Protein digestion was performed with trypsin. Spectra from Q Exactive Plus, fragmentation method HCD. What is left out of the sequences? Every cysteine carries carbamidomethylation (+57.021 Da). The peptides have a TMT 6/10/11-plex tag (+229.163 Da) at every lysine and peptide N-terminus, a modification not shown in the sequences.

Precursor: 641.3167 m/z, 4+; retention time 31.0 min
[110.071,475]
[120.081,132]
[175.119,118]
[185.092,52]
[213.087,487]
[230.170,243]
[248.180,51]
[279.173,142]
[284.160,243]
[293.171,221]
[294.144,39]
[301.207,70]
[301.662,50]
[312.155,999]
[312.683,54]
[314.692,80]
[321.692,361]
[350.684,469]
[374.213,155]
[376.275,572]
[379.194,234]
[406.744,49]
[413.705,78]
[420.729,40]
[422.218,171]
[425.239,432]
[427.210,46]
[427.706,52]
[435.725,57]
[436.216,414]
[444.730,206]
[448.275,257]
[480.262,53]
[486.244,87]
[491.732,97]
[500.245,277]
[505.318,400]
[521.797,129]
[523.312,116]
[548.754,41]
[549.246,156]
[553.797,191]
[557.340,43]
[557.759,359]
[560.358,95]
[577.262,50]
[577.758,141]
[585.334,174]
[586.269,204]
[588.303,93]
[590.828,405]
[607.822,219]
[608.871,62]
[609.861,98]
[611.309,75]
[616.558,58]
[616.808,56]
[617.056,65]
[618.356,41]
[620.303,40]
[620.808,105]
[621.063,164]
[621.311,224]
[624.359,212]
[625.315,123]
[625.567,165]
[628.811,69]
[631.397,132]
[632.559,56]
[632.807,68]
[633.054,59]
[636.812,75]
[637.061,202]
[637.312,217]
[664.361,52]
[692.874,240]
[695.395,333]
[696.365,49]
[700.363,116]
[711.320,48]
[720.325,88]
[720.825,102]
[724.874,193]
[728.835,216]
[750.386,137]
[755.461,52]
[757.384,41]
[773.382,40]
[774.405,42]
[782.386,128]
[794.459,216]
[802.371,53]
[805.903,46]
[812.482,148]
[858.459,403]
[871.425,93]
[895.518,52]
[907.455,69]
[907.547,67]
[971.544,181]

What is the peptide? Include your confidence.
AFHDGNQDGLGDFM(ox)GLHEK, probability 0.99

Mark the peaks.
376.275	y1
505.318	y2
321.692	y3++
755.461	y4
812.482	y5
406.744	y5++
480.262	y6++
553.797	y7++
611.309	y8++
696.365	y10++
724.874	y11++
782.386	y12++
301.207	b1
448.275	b2
585.334	b3
293.171	b3++
700.363	b4
350.684	b4++
757.384	b5
379.194	b5++
871.425	b6
436.216	b6++
500.245	b7++
557.759	b8++
586.269	b9++
728.835	b12++
802.371	b13++
312.683	y3-H2O++
895.518	y6-CH4SO
521.797	y7-CH4SO++
664.361	y10-CH4SO++
692.874	y11-CH4SO++
750.386	y12-CH4SO++
773.382	y12-H2O++
427.210	b6-H2O++
427.706	b6-NH3++
491.732	b7-NH3++
548.754	b8-H2O++
549.246	b8-NH3++
577.262	b9-H2O++
577.758	b9-NH3++
720.325	b12-NH3++
557.340	a3
625.315	precursor-CH4SO++++
636.812	precursor-H2O++++
637.061	precursor-NH3++++
110.071	imm. H
120.081	imm. F
230.170	cleaved tag
625.567	precursor-CH4SO++++ isotope
637.312	precursor-NH3++++ isotope
720.825	b12-NH3++ isotope

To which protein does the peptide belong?
maltose alpha-D-glucosyltransferase (treS, A0A6P1ZK20), residues 27 to 45.

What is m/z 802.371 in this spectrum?
Assignment for m/z 802.371: b13++, i.e. the first 13 residues (AFHDGNQDGLGDF), charge 2+.